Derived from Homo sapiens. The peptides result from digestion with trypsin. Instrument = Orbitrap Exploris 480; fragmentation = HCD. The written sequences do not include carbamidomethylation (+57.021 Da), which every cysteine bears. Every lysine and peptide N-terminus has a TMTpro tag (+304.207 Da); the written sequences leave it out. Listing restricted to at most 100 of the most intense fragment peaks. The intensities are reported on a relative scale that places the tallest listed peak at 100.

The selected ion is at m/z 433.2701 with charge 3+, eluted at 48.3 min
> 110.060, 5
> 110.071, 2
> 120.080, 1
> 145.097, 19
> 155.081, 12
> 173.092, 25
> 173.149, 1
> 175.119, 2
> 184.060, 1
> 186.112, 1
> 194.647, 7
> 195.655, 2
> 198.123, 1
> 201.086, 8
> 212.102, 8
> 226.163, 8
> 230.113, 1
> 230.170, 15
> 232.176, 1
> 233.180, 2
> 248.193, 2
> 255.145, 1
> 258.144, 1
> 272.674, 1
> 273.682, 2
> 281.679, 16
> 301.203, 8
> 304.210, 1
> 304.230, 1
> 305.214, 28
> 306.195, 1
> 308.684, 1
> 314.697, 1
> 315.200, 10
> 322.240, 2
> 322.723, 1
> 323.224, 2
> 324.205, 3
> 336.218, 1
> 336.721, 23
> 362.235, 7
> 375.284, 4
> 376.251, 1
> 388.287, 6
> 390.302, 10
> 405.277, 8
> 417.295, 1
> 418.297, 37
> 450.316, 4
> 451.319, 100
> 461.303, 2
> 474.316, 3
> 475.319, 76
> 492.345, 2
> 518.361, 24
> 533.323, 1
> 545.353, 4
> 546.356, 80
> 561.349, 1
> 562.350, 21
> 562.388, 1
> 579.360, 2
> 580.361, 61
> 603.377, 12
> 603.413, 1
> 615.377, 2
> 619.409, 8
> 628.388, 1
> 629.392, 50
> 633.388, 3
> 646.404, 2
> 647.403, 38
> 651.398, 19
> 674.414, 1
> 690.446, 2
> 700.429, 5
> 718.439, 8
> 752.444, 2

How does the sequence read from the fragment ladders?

The uncharged mass of the precursor at m/z 433.2701 (3+) is 1296.788 Da.

y series read C-terminus first; origin at water plus a proton (19.018):
y1 451.319: +432.301 = K(+304.21)
y2 580.361: +129.042 = E
y3 651.398: +71.037 = A
y4 752.444: +101.046 = T
Delta mass, final y ion to intact peptide (MH+): 545.35 = a mass that would fit L/I + Q, after taking off the terminal +304.21

From the N-terminus, the b series, with one proton (1.007) as its origin:
b1 418.297: +417.290 = L/I with the terminal +304.21
b2 475.319: +57.022 = G
b3 546.356: +71.037 = A
b4 647.403: +101.047 = T
b5 718.439: +71.036 = A
The whole peptide (MH+ - H2O) lies 561.35 above the last b ion, matching a mass that would fit E + K(+304.21)

The match is the peptide LGATAEK. Its calculated mass is 1296.790 Da. Note that the steps do not separate L from I.

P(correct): 0.99
Ion assignments: 451.319 (y1), 226.163 (y1^2), 580.361 (y2), 651.398 (y3), 752.444 (y4), 418.297 (b1), 475.319 (b2), 546.356 (b3), 647.403 (b4), 718.439 (b5), 562.350 (y2-18), 281.679 (y2-18^2), 633.388 (y3-18), 629.392 (b4-18), 700.429 (b5-18), 390.302 (a1), 518.361 (a3), 619.409 (a4), 690.446 (a5), 145.097 (int. AT-28), 155.081 (int. AT-18), 173.092 (int. AT), 201.086 (int. AE), 212.102 (int. GAT-18), 230.113 (int. GAT), 305.214 (tag ion)